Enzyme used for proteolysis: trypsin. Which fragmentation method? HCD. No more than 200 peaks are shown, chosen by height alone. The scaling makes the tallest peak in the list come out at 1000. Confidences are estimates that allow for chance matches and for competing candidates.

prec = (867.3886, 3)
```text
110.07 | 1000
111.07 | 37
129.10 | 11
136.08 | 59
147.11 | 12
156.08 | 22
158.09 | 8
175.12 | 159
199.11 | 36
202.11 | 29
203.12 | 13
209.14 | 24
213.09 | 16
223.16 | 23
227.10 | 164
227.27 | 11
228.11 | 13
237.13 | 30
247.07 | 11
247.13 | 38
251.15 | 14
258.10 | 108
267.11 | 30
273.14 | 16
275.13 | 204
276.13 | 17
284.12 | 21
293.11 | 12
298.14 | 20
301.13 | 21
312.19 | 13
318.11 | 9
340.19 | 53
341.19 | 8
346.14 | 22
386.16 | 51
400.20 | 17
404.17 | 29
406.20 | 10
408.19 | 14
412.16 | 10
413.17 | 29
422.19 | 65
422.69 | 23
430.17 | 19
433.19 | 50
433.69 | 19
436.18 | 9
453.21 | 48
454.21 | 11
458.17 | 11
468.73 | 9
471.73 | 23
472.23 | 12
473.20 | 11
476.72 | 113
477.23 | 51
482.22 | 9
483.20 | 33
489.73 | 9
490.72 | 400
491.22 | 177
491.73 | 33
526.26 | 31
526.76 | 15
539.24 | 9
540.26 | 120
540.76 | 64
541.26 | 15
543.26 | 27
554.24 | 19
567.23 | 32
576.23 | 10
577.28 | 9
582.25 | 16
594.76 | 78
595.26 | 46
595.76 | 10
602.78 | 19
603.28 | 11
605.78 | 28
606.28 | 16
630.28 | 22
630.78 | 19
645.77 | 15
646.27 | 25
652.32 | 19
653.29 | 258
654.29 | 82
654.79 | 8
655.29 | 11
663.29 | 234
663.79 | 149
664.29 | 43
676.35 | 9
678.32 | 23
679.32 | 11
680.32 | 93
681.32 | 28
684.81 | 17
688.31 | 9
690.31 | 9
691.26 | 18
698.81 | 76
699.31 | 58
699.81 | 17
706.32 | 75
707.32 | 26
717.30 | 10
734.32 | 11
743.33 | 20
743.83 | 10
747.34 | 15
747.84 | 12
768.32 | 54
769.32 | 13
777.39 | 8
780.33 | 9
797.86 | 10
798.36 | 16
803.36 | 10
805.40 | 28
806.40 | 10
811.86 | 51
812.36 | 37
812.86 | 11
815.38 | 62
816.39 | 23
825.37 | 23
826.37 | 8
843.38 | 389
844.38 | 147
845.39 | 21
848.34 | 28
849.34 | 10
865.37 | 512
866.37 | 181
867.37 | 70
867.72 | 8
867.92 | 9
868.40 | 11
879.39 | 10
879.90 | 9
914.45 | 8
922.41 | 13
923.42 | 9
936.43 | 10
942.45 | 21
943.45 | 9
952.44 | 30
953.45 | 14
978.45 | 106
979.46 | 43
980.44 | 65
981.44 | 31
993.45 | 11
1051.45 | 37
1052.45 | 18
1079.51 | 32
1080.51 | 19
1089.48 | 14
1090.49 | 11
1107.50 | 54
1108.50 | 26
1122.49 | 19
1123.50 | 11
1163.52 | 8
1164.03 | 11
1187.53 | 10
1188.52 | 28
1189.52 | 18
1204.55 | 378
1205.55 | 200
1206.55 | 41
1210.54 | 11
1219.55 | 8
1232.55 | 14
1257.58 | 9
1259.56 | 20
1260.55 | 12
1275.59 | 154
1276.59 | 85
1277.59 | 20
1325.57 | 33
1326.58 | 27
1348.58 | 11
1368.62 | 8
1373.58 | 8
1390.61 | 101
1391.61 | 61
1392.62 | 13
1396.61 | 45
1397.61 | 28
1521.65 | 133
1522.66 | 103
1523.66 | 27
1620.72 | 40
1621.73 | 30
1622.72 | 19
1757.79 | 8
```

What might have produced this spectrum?
HHEYLYHVMDAPEIPDAEYDR (0.99)

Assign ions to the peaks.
{"175.12": "y1", "453.21": "y3", "582.25": "y4", "653.29": "y5", "768.32": "y6", "865.37": "y7", "433.19": "y7^2", "978.45": "y8", "489.73": "y8^2", "1107.50": "y9", "1204.55": "y10", "602.78": "y10^2", "1275.59": "y11", "1390.61": "y12", "1521.65": "y13", "1620.72": "y14", "1757.79": "y15", "879.39": "y15^2", "1163.52": "y19^2", "275.13": "b2", "404.17": "b3", "567.23": "b4", "680.32": "b5", "843.38": "b6", "422.19": "b6^2", "980.44": "b7", "490.72": "b7^2", "1079.51": "b8", "540.26": "b8^2", "1210.54": "b9", "605.78": "b9^2", "1325.57": "b10", "663.29": "b10^2", "1396.61": "b11", "698.81": "b11^2", "747.34": "b12^2", "811.86": "b13^2", "158.09": "y1-NH3", "436.18": "y3-NH3", "848.34": "y7-NH3", "1089.48": "y9-H2O", "1257.58": "y11-H2O", "1373.58": "y12-NH3", "386.16": "b3-H2O", "825.37": "b6-H2O", "247.13": "a2", "539.24": "a4", "652.32": "a5", "815.38": "a6", "952.44": "a7", "1368.62": "a11", "199.11": "int. PE-CO", "209.14": "int. HV-CO", "213.09": "int. PD", "227.10": "int. PE", "237.13": "int. HV", "247.07": "int. MD", "267.11": "int. HE", "273.14": "int. YH-CO", "284.12": "int. DAP", "293.11": "int. EY", "298.14": "int. APE", "301.13": "int. YH", "318.11": "int. MDA", "340.19": "int. PEI", "346.14": "int. VMD", "400.20": "int. YHV", "406.20": "int. EYL", "412.16": "int. HEY-H2O", "413.17": "int. DAPE", "430.17": "int. HEY", "483.20": "int. HVMD", "543.26": "int. HEYL", "576.23": "int. PDAEY", "577.28": "int. YLYH", "691.26": "int. PDAEYD", "110.07": "imm H", "136.08": "imm Y", "111.07": "imm H isotope", "228.11": "int. PE isotope", "276.13": "b2 isotope", "341.19": "int. PEI isotope", "422.69": "b6^2 isotope", "433.69": "y7^2 isotope", "454.21": "y3 isotope", "491.22": "b7^2 isotope", "491.73": "b7^2 2nd isotope", "540.76": "b8^2 isotope", "541.26": "b8^2 2nd isotope", "603.28": "y10^2 isotope", "606.28": "b9^2 isotope", "654.29": "y5 isotope", "655.29": "y5 2nd isotope", "663.79": "b10^2 isotope", "664.29": "b10^2 2nd isotope", "681.32": "b5 isotope", "699.31": "b11^2 isotope", "699.81": "b11^2 2nd isotope", "747.84": "b12^2 isotope", "769.32": "y6 isotope", "812.36": "b13^2 isotope", "812.86": "b13^2 2nd isotope", "816.39": "a6 isotope", "826.37": "b6-H2O isotope", "844.38": "b6 isotope", "845.39": "b6 2nd isotope", "849.34": "y7-NH3 isotope", "866.37": "y7 isotope", "867.37": "y7 2nd isotope", "879.90": "y15^2 isotope", "953.45": "a7 isotope", "979.46": "y8 isotope", "981.44": "b7 isotope", "1080.51": "b8 isotope", "1090.49": "y9-H2O isotope", "1108.50": "y9 isotope", "1164.03": "y19^2 isotope", "1205.55": "y10 isotope", "1206.55": "y10 2nd isotope", "1276.59": "y11 isotope", "1277.59": "y11 2nd isotope", "1326.58": "b10 isotope", "1391.61": "y12 isotope", "1392.62": "y12 2nd isotope", "1397.61": "b11 isotope", "1522.66": "y13 isotope", "1523.66": "y13 2nd isotope", "1621.73": "y14 isotope", "1622.72": "y14 2nd isotope"}